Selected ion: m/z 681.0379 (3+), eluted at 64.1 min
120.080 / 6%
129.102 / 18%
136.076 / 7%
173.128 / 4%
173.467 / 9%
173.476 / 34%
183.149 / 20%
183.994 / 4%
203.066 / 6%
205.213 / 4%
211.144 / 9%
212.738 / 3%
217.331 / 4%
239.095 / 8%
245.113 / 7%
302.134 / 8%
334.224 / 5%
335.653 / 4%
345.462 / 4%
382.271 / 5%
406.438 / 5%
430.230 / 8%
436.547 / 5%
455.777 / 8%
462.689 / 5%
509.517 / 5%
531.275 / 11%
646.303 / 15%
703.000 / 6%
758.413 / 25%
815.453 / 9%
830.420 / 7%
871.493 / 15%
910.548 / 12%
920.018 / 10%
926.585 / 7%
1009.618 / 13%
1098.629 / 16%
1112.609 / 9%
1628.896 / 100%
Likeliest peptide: SDPILYRPVAVALDTKGPE
Conf.: 0.99
Alternative assignments: -
Elemental formula: C92H149N23O29; Mass error: +1.3 ppm; Intensity explained: 56%; Protein match: Pyruvate kinase PKM (PKM, P14618); Organism: Homo sapiens
Explained peaks: y15 at 1628.896 | y14++ at 758.413 | internal PI-CO at 183.149 | y16++ at 871.493 | y6 at 646.303 | y5 at 531.275 | y17++ at 920.018 | internal PI at 211.144 | b10 at 1112.609 | y4 at 430.230 | y3 at 302.134 | Imm-Y at 136.076 | y2 at 245.113 | y8 at 830.420 | b2 at 203.066

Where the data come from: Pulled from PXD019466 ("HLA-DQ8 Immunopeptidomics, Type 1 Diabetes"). Material from Homo sapiens was analysed. Peptides presented by HLA-DQ8 were immunopurified from one EBV-transformed B lymphoblastoid cell line to identify linear, spliced and modified peptides. The design is a single sample split into HPLC fractions, with no comparison between conditions. Cells lysed, HLA-DQ purified with anti-DQ antibody (SPV-L3), peptides eluted with acetic acid, RP-HPLC fractionated, concatenated fractions analysed by nanoLC on Orbitrap Fusion, data-dependent acquisition. The peptides went into the measurement without being digested by a protease. The spectra were recorded on Orbitrap Fusion.